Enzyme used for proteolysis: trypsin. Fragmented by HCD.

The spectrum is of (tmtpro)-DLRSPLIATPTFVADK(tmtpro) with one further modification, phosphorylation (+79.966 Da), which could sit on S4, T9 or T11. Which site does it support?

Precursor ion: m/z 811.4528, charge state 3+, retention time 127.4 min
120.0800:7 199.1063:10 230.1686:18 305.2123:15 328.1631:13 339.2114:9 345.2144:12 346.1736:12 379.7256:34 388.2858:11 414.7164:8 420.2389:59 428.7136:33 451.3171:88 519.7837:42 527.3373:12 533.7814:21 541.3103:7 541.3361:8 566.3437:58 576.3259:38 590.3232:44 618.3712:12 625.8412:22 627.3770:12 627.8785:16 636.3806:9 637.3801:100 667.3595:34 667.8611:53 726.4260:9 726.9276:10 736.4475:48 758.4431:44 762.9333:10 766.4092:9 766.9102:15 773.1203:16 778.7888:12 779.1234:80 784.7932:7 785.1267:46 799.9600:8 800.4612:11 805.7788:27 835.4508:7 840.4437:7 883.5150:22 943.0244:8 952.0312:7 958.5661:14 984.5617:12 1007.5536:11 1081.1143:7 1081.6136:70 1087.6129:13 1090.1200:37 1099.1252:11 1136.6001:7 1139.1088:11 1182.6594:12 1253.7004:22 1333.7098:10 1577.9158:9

The residue carrying it is S4: (tmtpro)-DLRS(ph)PLIATPTFVADK(tmtpro). Checked against b4 2+ at 428.7136, b7 2+ at 590.3232 and y9 at 1253.7004: S4 fits, no fit for T9. With the modification on S4 there is a fit to b4 2+ at 428.7136, b7 2+ at 590.3232 and y7 at 1081.6136; with it on T11 there is not.

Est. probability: 99%
Assigned peaks:
451.3171	y1 +K(tmtpro)
566.3437	y2 +D
637.3801	y3 +A
736.4475	y4 +V
883.5150	y5 +F
984.5617	y6 +T
1081.6136	y7 +P
541.3103	y7 2+
1182.6594	y8 +T
1253.7004	y9 +A
420.2389	b1 +(tmtpro)-D
345.2144	b3 2+ +LR
428.7136	b4 2+ +S(ph)
533.7814	b6 2+ +PL
590.3232	b7 2+ +I
625.8412	b8 2+ +A
758.4431	b4-H3PO4
379.7256	b4-H3PO4 2+
541.3361	b7-H3PO4 2+
1333.7098	b9-H2O
627.3770	b9-H3PO4 2+
667.3595	b9-H2O 2+
726.4260	b11-H3PO4 2+
766.4092	b11-H2O 2+
799.9600	b12-H3PO4 2+
778.7888	parent-H3PO4 3+
805.7788	parent-NH3 3+
199.1063	int(TP)
328.1631	int(PTF-H2O)
346.1736	int(PTF)
120.0800	F immonium
305.2123	tag ion
627.8785	b9-H3PO4 2+ isotope
667.8611	b9-H2O 2+ isotope
726.9276	b11-H3PO4 2+ isotope
766.9102	b11-H2O 2+ isotope
800.4612	b12-H3PO4 2+ isotope